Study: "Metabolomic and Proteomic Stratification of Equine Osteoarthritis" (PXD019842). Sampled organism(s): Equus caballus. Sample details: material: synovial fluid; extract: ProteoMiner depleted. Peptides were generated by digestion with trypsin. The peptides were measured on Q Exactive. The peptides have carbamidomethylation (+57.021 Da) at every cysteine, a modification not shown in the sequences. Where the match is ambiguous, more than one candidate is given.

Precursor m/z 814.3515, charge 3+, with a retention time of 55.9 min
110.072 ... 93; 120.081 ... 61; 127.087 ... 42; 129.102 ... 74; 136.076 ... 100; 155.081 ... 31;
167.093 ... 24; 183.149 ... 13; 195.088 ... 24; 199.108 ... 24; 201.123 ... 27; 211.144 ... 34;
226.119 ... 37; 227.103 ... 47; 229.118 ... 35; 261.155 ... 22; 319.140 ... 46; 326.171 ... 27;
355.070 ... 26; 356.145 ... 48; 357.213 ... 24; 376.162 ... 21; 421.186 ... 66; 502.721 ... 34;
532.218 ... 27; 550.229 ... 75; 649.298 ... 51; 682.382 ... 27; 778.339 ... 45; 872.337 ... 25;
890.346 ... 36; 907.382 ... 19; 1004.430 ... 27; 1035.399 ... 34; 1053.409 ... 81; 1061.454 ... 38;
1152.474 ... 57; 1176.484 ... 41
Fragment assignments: 110.072 -> imm H, 120.081 -> imm F, 129.102 -> y(1)-H2O, 136.076 -> imm Y, 155.081 -> b(2)-H2O, 199.108 -> internal PE-CO, 201.123 -> internal LD-CO, 227.103 -> internal PE, 229.118 -> internal LD, 261.155 -> y(2), 356.145 -> internal PEE, 421.186 -> y(3), 502.721 -> y(8)²⁺, 532.218 -> y(4)-H2O, 550.229 -> y(4), 649.298 -> y(5), 778.339 -> y(6), 872.337 -> b(8)-H2O, 890.346 -> b(8), 907.382 -> y(7), 1004.430 -> y(8), 1035.399 -> b(9)-H2O, 1053.409 -> b(9), 1061.454 -> y(9), 1152.474 -> b(10), 1176.484 -> y(10)
Candidate: ATFGCHDTYVLDGPEEVECNK (0.99)
Monoisotopic mass: 2440.0311 Da
Bond coverage: 12 of 20
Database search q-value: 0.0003
Source protein: Beta-2-glycoprotein 1 (APOH, F6Z041)
Residues: 230-250
Species: Equus caballus
Residues whose order the peaks leave open: A1-T8, N20-K21